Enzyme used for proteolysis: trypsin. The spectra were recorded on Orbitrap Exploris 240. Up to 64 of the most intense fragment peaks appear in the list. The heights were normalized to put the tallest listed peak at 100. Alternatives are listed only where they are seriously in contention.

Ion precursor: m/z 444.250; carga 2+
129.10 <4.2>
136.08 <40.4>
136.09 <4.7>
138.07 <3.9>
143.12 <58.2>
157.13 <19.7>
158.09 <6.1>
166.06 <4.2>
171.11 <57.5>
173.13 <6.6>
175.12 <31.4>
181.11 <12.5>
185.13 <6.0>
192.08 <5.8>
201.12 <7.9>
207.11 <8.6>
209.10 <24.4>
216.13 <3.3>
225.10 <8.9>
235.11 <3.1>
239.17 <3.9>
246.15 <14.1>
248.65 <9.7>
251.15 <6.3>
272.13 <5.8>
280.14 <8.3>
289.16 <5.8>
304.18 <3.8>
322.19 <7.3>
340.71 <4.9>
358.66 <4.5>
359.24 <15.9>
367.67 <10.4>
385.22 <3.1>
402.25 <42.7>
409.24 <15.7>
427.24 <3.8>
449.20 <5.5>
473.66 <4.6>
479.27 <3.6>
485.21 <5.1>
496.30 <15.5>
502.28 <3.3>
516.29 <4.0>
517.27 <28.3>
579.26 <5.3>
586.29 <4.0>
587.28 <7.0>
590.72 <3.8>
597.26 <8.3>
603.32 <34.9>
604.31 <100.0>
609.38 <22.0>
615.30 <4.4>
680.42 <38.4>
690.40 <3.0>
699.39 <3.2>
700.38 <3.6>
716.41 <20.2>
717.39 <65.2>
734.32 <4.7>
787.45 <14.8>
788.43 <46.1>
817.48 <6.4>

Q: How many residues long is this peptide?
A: Length: 8 residues.

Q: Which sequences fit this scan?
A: {"VAISN[+0.9840]LNR": "99%"}

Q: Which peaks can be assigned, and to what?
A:
143.12 a(2)
157.13 int AI-28
158.09 y(1)-17
171.11 b(2)
173.13 int IS-28
175.12 y(1)
185.13 int AI
201.12 int IS
272.13 y(2)-17
289.16 y(2)
385.22 y(3)-17
402.25 y(3)
517.27 y(4)
586.29 y(5)-18
587.28 y(5)-17
604.31 y(5)
699.39 y(6)-18
717.39 y(6)
788.43 y(7)

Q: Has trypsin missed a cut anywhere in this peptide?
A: No missed sites.